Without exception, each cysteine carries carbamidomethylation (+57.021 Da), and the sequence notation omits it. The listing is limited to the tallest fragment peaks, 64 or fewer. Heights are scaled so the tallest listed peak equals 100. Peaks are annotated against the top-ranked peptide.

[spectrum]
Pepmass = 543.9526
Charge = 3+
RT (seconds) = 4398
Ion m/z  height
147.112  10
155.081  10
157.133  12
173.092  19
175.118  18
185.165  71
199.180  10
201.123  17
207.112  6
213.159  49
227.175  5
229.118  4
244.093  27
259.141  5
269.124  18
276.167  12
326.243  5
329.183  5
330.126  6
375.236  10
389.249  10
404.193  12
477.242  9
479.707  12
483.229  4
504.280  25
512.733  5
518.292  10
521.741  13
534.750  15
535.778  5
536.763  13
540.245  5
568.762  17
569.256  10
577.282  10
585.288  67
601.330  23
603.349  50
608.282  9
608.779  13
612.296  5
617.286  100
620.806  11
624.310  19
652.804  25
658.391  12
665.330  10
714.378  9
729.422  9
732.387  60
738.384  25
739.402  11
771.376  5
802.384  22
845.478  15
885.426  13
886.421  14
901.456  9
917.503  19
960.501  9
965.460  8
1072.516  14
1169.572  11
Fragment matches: 617.286 y10(2+), 185.165 a2, 585.288 y10-64(2+), 213.159 b2, 652.804 y11(2+), 738.384 y6-64, 601.330 y5-64, 802.384 y6, 269.124 internal PGN, 175.118 y1, 568.762 y9(2+), 1072.516 y9-64, 536.763 y9-64(2+), 608.779 y10-17(2+), 276.167 y2, 1169.572 y10-64, 620.806 y11-64(2+), 389.249 y3, 518.292 y4, 665.330 y5, 901.456 y7-64, 608.282 y10-18(2+), 965.460 y7, 326.243 b3, 612.296 b11-18(2+), 540.245 y8(2+), 259.141 y2-17, 483.229 y7(2+)
Matches:
- VLIAPGNYHM[Oxidation]EITR (0.99)
Mods: oxidation on M10
Error: +0.9 ppm
Intensity explained: 54%
Cleavages seen: 12 of 13
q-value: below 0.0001
Protein: Protein-glutamate methylesterase/protein-glutamine glutaminase (cheB, P62635)
Species: Bdellovibrio bacteriovorus
Observed mass: 1628.836 Da
Stretches of unproven order: V1-L2

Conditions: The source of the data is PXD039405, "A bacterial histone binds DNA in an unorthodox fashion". Recorded for this sample: organism: Bdellovibrio bacteriovorus; material: cells; extract: whole cell extract; method: Q Exactive, HCD, 120 min gradient. The digesting enzyme was trypsin. Acquired with HCD fragmentation.